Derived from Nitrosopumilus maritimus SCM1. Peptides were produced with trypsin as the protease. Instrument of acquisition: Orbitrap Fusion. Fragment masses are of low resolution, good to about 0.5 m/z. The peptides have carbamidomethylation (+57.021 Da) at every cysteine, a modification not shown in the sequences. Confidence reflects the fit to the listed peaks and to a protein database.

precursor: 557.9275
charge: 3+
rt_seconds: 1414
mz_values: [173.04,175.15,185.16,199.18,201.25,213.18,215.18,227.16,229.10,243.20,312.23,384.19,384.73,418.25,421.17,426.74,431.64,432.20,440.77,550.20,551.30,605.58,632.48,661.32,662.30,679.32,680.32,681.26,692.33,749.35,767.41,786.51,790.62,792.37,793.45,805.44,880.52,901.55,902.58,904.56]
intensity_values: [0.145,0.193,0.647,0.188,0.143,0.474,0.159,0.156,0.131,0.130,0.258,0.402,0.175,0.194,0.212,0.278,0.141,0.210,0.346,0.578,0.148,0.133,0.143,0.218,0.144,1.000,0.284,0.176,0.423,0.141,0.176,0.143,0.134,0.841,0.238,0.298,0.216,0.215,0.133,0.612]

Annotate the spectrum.
175.15 -> y1, 421.17 -> y3, 550.20 -> y4, 679.32 -> y5, 792.37 -> y6, 767.41 -> b6, 384.19 -> b6^2, 880.52 -> b7, 440.77 -> b7^2, 661.32 -> y5-18, 749.35 -> b12^2 or b6-18, 551.30 -> y4 M+1, 680.32 -> y5 M+1, 793.45 -> y6 M+1

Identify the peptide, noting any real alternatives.
HKEEQDLLEEMDR (very high, 99%)

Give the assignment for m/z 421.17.
Identity of m/z 421.17: y3 - the last 3 residues (MDR), charge 1+.